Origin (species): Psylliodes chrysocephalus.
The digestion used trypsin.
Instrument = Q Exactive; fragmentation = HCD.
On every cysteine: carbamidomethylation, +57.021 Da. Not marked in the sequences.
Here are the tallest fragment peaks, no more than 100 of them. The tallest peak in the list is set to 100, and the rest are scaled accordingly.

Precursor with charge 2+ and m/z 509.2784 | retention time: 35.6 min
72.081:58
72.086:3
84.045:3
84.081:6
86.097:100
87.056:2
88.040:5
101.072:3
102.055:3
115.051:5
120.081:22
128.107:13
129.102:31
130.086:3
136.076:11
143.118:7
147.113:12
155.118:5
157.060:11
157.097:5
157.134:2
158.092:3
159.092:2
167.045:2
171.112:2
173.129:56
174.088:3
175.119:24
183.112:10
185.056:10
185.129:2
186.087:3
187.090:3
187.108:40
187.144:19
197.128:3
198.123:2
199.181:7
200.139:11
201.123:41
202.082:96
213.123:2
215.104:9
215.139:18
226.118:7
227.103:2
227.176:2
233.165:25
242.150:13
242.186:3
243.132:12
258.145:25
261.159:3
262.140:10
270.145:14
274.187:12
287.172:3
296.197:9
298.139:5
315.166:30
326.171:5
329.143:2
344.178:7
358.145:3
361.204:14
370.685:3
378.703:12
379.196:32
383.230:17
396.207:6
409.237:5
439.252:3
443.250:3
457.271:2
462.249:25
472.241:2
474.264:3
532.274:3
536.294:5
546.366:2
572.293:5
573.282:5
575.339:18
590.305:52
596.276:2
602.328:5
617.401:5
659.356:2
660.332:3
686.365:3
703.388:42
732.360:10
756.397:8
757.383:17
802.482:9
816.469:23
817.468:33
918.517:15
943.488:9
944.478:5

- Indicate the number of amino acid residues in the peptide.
  A total of 8 residues.

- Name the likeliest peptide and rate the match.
  SNLLQTWR
Posterior probability: 0.99

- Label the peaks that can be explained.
  immonium L/I (86.097), b2 (202.082), y4 (590.305), y5 (703.388), b3 (315.166), y3 (462.249), y1 (175.119), y6 (816.469), b2-NH3 (185.056), y4-NH3 (573.282), b3-NH3 (298.139), y4-H2O (572.293), y1-NH3 (158.092), y5-NH3 (686.365), immonium Q-NH3 (84.045), a3 (287.172), a2 (174.088), immonium Q (101.072), immonium N (87.056), immonium W (159.092)

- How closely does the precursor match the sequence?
  The error is +1.9 ppm, given a calculated m/z of 509.2774.

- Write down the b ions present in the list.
  b2 and b3.

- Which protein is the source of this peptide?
  Glycine--tRNA ligase (PSYICH_LOCUS5758, A0A9P0CVW5), residues 164 to 171.

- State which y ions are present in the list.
  y1, y3, y4, y5 and y6.